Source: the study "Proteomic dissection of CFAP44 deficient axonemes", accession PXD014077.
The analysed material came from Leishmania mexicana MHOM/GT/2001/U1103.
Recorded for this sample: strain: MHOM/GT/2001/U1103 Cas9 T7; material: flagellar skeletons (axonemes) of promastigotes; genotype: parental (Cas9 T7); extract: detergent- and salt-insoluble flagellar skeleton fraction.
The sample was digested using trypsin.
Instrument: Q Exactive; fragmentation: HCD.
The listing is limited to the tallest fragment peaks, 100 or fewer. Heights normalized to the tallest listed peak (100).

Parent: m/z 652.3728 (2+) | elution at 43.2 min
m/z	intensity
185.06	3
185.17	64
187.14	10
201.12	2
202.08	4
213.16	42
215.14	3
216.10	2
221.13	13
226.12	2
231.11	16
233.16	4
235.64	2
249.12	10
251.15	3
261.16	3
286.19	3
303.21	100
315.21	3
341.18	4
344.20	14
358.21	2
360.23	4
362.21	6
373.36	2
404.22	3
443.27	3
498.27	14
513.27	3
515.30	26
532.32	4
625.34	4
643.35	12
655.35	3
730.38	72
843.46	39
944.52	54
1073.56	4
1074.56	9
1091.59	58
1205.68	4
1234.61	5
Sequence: VLFTLSQPDKR, 99%
Mods: none
Chemical formula: C59H98N16O17
Monoisotopic mass: 1302.7296 Da
Error: +1.1 ppm
Bonds covered: 7 of 10
Neutral mass: 1302.731 Da
Ion assignments:
| m/z | ion |
|---|---|
| 185.17 | a2 |
| 187.14 | int TL-CO |
| 201.12 | int LS |
| 213.16 | b2 |
| 215.14 | int TL |
| 216.10 | int SQ |
| 221.13 | int FT-CO |
| 226.12 | int QP |
| 231.11 | int FT-H2O |
| 233.16 | int LF-CO |
| 249.12 | int FT |
| 261.16 | int LF |
| 286.19 | y2-NH3 |
| 303.21 | y2 |
| 341.18 | int PDK |
| 344.20 | int LFT-H2O |
| 360.23 | b3 |
| 362.21 | int LFT |
| 443.27 | b4-H2O |
| 498.27 | y4-NH3 |
| 515.30 | y4 |
| 625.34 | y5-H2O |
| 643.35 | y5 |
| 730.38 | y6 |
| 843.46 | y7 |
| 944.52 | y8 |
| 1074.56 | y9-NH3 |
| 1091.59 | y9 |